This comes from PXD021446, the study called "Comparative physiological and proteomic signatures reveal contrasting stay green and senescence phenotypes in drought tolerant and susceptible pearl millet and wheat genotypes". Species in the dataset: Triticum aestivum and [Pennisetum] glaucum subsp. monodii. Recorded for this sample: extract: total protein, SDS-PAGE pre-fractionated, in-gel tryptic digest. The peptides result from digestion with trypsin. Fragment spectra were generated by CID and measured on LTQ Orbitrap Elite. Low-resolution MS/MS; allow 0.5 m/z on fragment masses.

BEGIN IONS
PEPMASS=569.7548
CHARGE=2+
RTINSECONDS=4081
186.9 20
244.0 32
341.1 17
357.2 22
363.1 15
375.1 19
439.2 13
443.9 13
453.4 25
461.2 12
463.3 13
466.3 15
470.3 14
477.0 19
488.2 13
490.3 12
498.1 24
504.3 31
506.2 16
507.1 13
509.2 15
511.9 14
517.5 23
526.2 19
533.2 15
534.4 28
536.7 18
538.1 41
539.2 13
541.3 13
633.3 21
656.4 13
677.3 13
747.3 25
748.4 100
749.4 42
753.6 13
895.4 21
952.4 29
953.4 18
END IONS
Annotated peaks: y3 = 375.1, y4 = 504.3, y5 = 633.3, y6 = 748.4, y7 = 895.4, y8 = 952.4, y8^2 = 477.0, b3 = 244.0, b5 = 506.2, y3-18 = 357.2, b5-18 = 488.2, a4 = 363.1, y6 13C = 749.4, y8 13C = 953.4
ID: DAGFDEESIR
Confidence: 99%
Formula: C47H71N13O20
Error: +1.1 ppm
Matched intensity: 47%
Measured neutral mass: 1137.495 Da
Order not shown by the fragments: D1-A2, S8-R10